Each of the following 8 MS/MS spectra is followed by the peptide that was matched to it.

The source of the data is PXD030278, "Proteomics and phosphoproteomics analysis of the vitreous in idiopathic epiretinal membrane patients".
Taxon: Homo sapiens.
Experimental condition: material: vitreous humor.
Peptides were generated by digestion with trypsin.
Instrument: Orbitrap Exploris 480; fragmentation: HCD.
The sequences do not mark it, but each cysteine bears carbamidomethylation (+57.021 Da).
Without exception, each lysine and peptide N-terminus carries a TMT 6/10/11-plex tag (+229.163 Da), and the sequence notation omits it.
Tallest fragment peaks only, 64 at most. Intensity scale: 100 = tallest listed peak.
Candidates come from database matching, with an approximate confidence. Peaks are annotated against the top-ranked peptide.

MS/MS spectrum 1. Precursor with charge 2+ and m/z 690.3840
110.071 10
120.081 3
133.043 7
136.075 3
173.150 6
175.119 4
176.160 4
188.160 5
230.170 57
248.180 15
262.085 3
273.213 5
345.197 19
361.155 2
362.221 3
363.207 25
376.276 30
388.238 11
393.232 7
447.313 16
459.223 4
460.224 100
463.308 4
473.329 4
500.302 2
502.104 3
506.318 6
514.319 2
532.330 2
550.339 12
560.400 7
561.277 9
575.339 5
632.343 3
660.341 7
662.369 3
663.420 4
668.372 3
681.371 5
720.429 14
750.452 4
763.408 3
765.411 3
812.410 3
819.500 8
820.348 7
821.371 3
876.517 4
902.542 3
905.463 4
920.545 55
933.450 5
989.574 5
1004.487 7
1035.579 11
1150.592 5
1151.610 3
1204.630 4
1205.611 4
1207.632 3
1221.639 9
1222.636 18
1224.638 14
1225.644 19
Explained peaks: {"y1": 376.276, "y2": 447.313, "y3": 560.400, "y4": 720.429, "y5": 819.500, "y6": 920.545, "y7": 1035.579, "b1": 345.197, "b2": 460.224, "b3": 561.277, "b4": 660.341, "b6": 933.450, "b7": 1004.487, "y6-18": 902.542, "a4": 632.343, "a6": 905.463, "internal-TVC": 361.155, "imm C(cam)": 133.043, "tag ion": 230.170}
Top hit: DDTVCLAK
Est. probability: 99%

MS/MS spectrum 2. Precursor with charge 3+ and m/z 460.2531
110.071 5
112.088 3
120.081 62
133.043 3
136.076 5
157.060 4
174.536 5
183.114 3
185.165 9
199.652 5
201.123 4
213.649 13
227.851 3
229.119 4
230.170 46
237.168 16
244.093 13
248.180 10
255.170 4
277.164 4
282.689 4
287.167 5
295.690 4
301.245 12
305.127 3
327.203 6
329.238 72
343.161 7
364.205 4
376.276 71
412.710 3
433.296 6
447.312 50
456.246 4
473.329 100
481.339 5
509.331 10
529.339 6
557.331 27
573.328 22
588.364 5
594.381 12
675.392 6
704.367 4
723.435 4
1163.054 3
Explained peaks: {"y1": 376.276, "y2": 473.329, "y2^2": 237.168, "y4": 675.392, "b1": 329.238, "b3": 573.328, "b4": 704.367, "b3-64": 509.331, "a1": 301.245, "tag ion": 230.170}
Top hit: VPM[Oxidation]MSDPK
Est. probability: 85%
Alternatives: VPMM[Oxidation]SDPK [10%]
The peaks do not settle the modification site.

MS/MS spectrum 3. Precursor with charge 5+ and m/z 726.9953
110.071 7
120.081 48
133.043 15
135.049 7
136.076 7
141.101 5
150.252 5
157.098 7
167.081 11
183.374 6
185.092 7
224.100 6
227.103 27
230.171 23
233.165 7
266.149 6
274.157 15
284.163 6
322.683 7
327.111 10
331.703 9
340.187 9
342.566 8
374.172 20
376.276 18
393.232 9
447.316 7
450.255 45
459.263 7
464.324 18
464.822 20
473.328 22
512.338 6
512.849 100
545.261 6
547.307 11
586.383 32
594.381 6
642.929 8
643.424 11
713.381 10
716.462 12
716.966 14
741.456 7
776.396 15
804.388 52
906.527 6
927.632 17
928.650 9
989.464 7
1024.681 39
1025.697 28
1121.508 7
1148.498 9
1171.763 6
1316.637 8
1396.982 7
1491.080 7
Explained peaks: {"y1": 376.276, "y2": 473.328, "y4": 927.632, "y4^2": 464.324, "y5": 1024.681, "y5^2": 512.849, "y6": 1171.763, "y6^2": 586.383, "y7^2": 642.929, "y8^2": 716.462, "b1": 393.232, "b2": 450.255, "b3": 547.307, "b5": 804.388, "b8": 1148.498, "a5": 776.396, "internal-PS-28": 157.098, "internal-PS-18": 167.081, "internal-PS": 185.092, "internal-PE": 227.103, "internal-PAP": 266.149, "internal-PEF": 374.172, "imm F": 120.081, "imm C(cam)": 133.043, "imm Y": 136.076, "tag ion": 230.171, "y4^2 isotope": 464.822, "y8^2 isotope": 716.966}
Top hit: YGPPCPSCPAPEFLGGPSVFLFPPKPK
Est. probability: 90%

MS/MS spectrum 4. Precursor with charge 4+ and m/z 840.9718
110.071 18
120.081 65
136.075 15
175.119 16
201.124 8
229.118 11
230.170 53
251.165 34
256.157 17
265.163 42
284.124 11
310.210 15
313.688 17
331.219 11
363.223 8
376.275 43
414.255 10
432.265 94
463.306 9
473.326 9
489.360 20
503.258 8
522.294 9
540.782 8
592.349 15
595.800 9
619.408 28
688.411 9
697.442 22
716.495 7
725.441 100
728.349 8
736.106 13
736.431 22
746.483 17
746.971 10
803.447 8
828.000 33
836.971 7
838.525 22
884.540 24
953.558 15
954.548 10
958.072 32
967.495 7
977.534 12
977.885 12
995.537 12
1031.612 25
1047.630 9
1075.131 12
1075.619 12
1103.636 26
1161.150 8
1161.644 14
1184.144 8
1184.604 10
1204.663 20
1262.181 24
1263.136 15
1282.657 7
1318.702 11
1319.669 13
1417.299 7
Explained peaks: {"y1": 175.119, "y3": 619.408, "y3^2": 310.210, "y7": 1047.630, "y10^2": 828.000, "y11^2": 884.540, "y12^2": 958.072, "y13^2": 1031.612, "y14^2": 1075.131, "y15^2": 1103.636, "y16^2": 1161.150, "y17^2": 1204.663, "y17^3": 803.447, "y18^2": 1262.181, "b1": 331.219, "b2": 432.265, "b5": 725.441, "b6": 838.525, "b7": 953.558, "b2-18": 414.255, "a5": 697.442, "internal-TV": 201.124, "internal-LD": 229.118, "internal-PPVLD": 522.294, "imm F": 120.081, "imm Y": 136.075, "tag ion": 230.170, "y16^2 isotope": 1161.644}
Top hit: TTPPVLDSDGSFFLYSKLTVDKSR
Est. probability: 99%

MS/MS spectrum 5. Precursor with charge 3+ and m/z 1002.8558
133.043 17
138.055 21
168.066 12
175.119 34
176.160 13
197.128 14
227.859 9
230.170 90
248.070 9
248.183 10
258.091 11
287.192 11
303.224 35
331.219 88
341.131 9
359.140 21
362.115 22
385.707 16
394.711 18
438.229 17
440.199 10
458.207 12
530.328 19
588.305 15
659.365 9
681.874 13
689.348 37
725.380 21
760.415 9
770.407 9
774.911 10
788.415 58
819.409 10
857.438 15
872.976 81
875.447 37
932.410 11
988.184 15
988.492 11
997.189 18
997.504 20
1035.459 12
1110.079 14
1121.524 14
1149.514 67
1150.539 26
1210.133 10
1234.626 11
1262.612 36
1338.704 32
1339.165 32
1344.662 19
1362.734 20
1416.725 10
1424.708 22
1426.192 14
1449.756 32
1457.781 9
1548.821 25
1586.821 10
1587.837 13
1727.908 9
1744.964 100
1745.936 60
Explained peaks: {"y1": 175.119, "y4": 530.328, "y5": 659.365, "y6": 819.409, "y9": 1362.734, "y9^2": 681.874, "y10": 1449.756, "y10^2": 725.380, "y11": 1548.821, "y11^2": 774.911, "y13": 1744.964, "y13^2": 872.976, "y17^2": 1110.079, "y19^2": 1210.133, "b1": 331.219, "b3": 588.305, "b4": 689.348, "b5": 788.415, "b6": 875.447, "b8": 1149.514, "b9": 1262.612, "b21^2": 1416.725, "y13-17": 1727.908, "b5-18": 770.407, "b6-18": 857.438, "a1": 303.224, "a8": 1121.524, "parent-17^3": 997.189, "internal-PV": 197.128, "internal-SC": 248.070, "internal-PC": 258.091, "internal-PCT": 359.140, "internal-SCN": 362.115, "internal-PCTV": 458.207, "imm C(cam)": 133.043, "tag ion": 230.170}
Top hit: TPCTVSCNIPVVSGKECEEIIR
Est. probability: 99%

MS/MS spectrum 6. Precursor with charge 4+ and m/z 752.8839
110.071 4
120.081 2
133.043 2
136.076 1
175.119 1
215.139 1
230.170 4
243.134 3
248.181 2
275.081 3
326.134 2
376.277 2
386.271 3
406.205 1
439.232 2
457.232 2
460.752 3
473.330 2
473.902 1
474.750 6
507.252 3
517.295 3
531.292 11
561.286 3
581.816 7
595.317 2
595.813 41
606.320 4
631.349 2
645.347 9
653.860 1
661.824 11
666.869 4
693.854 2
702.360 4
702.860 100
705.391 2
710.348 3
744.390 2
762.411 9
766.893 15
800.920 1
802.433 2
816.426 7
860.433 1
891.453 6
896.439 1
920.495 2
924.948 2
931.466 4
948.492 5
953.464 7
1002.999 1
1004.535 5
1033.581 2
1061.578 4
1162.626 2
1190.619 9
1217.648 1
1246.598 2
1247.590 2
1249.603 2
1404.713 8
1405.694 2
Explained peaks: {"y1": 175.119, "y4": 406.205, "y5": 507.252, "y6": 606.320, "y7": 705.391, "y8": 762.411, "y9": 891.453, "y10": 1004.535, "y13": 1217.648, "b6^2": 561.286, "b9^2": 661.824, "b10^2": 710.348, "b11^2": 766.893, "b12^2": 816.426, "b13^2": 896.439, "b14^2": 924.948, "b15^2": 953.464, "b16^2": 1002.999, "internal-CGG": 275.081, "imm C(cam)": 133.043, "tag ion": 230.170}
Top hit: DSCKGDSGGPLVCGGVLEGVVTSGSR
Est. probability: 99%

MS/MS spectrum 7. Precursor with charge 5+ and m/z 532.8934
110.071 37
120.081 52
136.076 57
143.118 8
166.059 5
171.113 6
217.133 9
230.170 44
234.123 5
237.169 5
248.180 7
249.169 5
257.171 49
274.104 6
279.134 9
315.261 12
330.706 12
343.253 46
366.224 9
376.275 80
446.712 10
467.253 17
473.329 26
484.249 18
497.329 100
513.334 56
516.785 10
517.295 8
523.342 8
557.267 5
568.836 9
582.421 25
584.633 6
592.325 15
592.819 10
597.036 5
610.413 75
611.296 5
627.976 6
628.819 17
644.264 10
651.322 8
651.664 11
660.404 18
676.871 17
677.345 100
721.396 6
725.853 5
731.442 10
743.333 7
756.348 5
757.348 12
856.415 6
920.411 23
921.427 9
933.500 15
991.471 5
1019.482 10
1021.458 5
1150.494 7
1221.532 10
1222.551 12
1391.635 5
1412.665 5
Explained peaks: {"y1": 376.275, "y2": 513.334, "y2^2": 257.171, "y3": 660.404, "y3^2": 330.706, "y4": 731.442, "y4^2": 366.224, "y6": 933.500, "y6^2": 467.253, "y7^2": 516.785, "y13^3": 584.633, "y15^3": 651.322, "b1": 343.253, "b3": 497.329, "b4": 610.413, "b11^2": 676.871, "a1": 315.261, "a4": 582.421, "internal-GI-28": 143.118, "internal-GI": 171.113, "internal-SDA": 274.104, "imm H": 110.071, "imm F": 120.081, "imm Y": 136.076, "tag ion": 230.170}
Top hit: LPGIVAEGRDDLYVSDAFHK
Est. probability: 99%

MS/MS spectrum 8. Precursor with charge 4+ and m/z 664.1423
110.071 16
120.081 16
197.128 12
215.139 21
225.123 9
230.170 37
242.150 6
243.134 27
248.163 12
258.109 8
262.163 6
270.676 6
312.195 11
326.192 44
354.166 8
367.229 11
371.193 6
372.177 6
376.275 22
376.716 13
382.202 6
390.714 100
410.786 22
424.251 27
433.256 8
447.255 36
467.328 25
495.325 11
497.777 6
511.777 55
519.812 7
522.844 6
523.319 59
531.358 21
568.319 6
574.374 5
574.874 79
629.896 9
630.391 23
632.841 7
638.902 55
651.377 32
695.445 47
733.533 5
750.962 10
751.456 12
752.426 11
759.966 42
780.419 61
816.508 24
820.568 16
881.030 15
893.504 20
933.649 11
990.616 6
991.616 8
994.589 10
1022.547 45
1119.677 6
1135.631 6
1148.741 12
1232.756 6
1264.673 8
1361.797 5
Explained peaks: {"y1": 376.275, "y2": 733.533, "y3": 820.568, "y3^2": 410.786, "y4": 933.649, "y4^2": 467.328, "y5^2": 531.358, "y6": 1148.741, "y6^2": 574.874, "y7^2": 638.902, "y8^2": 695.445, "y9^2": 759.966, "y10^2": 816.508, "y11^2": 881.030, "b1": 367.229, "b2": 424.251, "b3": 523.319, "b3^2": 262.163, "b4": 651.377, "b4^2": 326.192, "b5": 780.419, "b5^2": 390.714, "b6": 893.504, "b6^2": 447.255, "b7": 1022.547, "b7^2": 511.777, "b8": 1135.631, "b8^2": 568.319, "b9": 1264.673, "b9^2": 632.841, "y5-17^2": 522.844, "y7-18^2": 629.896, "y7-17^2": 630.391, "y9-18^2": 750.962, "y9-17^2": 751.456, "b5-17^2": 382.202, "a3": 495.325, "a5": 752.426, "internal-EL-28": 215.139, "internal-EL-18": 225.123, "internal-LQ": 242.150, "internal-EL": 243.134, "internal-QE": 258.109, "internal-ELE-18": 354.166, "internal-QEL": 371.193, "internal-ELE": 372.177, "imm H": 110.071, "tag ion": 230.170}
Top hit: HGVQELEIELQSQLSKK
Est. probability: 99%